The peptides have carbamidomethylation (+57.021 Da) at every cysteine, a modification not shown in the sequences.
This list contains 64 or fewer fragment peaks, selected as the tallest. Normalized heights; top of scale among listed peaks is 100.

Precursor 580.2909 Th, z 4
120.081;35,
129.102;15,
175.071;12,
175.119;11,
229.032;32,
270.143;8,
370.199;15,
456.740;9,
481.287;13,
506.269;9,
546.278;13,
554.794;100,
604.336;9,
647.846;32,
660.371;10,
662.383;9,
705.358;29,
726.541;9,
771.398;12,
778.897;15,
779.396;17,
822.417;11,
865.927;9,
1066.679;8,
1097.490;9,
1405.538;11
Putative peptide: SSIVSNSSFDSVPVSLHDERR
Match probability: 99%
Modifications: none
Formula: C97H156N30O36
Precursor mass error: +2.0 ppm
Intensity explained: 72%
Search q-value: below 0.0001
From protein: Rap guanine nucleotide exchange factor 2 (RAPGEF2, Q9Y4G8)
Species: Homo sapiens
Order not fixed by the main ion series: I3-N6, S15-R20
Annotated peaks: y9^2 554.794 | imm. F 120.081 | y11^2 647.846 | y12^2 705.358 | y13^2 M+1 779.396 | y9^3 370.199 | y13^2 778.897 | y9-NH3^2 546.278 | b2 175.071 | y14^2 822.417 | y1 175.119 | y15^2 865.927 | y8^2 506.269 | y7^2 456.740 | y10^2 604.336 | b3-H2O 270.143

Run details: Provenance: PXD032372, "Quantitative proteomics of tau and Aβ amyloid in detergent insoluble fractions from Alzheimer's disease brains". Species of origin: Homo sapiens. Sample details: material: frontal cortex; clinical group: Alzheimer's disease. Peptides were produced with trypsin as the protease. Setup: Orbitrap Eclipse, HCD.